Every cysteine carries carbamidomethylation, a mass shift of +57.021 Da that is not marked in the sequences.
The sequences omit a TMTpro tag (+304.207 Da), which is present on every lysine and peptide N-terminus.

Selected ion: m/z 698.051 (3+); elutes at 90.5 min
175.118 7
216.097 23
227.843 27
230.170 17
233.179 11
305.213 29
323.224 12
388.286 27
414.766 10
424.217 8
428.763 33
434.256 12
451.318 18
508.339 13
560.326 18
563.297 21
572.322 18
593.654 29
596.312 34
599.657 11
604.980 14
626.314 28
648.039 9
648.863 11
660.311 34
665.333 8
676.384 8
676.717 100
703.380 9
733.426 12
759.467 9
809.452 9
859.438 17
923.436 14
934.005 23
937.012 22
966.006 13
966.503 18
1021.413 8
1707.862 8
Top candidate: EEPM[Oxidation]ESGKEK [high, 90%]
Modifications: oxidation on M4 | Backbone bonds with an ion: 3 of 9 | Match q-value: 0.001 | From protein: Anoctamin-10 (ANO10, Q9NW15) | Residues: 649-658 | Organism: Homo sapiens | Stretches of unproven order: P3-E9
Peak annotations: 451.32 (y1 +K), 434.26 (b1 +E), 563.30 (b2 +E), 676.72 (precursor-CH4SO 3+), 305.21 (whole tag)

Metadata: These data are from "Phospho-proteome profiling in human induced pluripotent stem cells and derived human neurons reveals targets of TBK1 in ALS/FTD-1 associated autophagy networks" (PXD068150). Species: Homo sapiens. Sample details: method: TMTpro 18-plex, Orbitrap HCD MS2. Digestion protease: trypsin. The data were collected using HCD fragmentation.